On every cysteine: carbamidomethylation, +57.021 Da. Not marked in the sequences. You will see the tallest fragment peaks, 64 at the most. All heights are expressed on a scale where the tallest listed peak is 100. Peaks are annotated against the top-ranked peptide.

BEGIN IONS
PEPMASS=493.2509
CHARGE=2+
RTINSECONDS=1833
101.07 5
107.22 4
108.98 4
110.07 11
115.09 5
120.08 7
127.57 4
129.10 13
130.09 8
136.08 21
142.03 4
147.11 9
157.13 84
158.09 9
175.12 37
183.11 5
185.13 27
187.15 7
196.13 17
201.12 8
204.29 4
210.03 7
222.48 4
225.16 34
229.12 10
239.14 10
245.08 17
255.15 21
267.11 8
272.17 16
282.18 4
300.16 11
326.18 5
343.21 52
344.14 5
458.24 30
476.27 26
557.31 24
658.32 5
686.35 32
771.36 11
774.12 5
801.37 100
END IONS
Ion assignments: {"y1 +R": 175.12, "y2 +P": 272.17, "y3 +A": 343.21, "y4 +D": 458.24, "y5 +V": 557.31, "y6 +E": 686.35, "y7 +D": 801.37, "b2 +AL": 185.13, "b3 +D": 300.16, "y1-NH3": 158.09, "y2-NH3": 255.15, "y3-NH3": 326.18, "a2": 157.13, "internal LD-CO": 201.12, "internal LD": 229.12, "internal DE": 245.08, "internal DEV": 344.14}
Peptide candidates:
1) ALDEVDAPR, confident, 99%
Mods: none | Elemental formula: C41H68N12O16 | Monoisotopic mass: 984.4876 Da | Precursor mass error: -0.4 ppm | Intensity explained: 67% | Bonds covered: 7 of 8 | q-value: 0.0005 | Measured neutral mass: 984.487 Da

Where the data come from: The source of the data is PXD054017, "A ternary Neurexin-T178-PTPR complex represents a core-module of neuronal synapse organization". Species listed for the study: Mus musculus and Rattus norvegicus. The protease used was trypsin.